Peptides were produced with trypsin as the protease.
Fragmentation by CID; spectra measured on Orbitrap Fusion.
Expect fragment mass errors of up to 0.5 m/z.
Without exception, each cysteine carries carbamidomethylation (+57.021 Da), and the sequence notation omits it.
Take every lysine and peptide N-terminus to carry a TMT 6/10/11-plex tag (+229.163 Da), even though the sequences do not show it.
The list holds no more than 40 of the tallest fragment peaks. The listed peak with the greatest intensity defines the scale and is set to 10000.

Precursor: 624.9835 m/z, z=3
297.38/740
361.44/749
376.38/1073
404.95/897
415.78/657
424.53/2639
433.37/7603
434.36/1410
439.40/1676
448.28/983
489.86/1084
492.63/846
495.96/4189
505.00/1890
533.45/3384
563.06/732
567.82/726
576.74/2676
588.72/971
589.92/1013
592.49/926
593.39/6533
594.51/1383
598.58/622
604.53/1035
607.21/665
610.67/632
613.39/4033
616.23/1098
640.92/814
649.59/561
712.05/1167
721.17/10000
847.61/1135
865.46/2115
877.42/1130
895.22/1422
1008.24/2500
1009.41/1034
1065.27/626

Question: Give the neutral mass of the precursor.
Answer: 1871.929 Da, from (m/z − 1.00728) × 3.

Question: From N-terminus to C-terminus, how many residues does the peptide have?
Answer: The peptide is 12 residues long.

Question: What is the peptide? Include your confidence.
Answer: CFQETIGSQCGK
How sure: 99%
Close rivals: -

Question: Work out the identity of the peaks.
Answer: y1 376.38 | y3 593.39 | y3^2 297.38 | y4^2 361.44 | y5^2 404.95 | y6 865.46 | y7^2 489.86 | b5^2 448.28 | b6^2 505.00 | b7^2 533.45 | b8^2 576.74 | b9^2 640.92 | b5-18 877.42 | b6-18^2 495.96 | b8-18^2 567.82 | b10-18^2 712.05 | y2 or y6^2 433.37 | b10^2 or y4 721.17 | y3 isotope 594.51

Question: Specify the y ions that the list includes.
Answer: y1, y3, y4, y5, y6 and y7.

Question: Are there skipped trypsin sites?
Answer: No site was missed.

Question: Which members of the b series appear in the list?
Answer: b5, b6, b7, b8 and b9.

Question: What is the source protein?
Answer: Latent-transforming growth factor beta-binding protein 1 (LTBP1, Q14766), residues 559 to 570.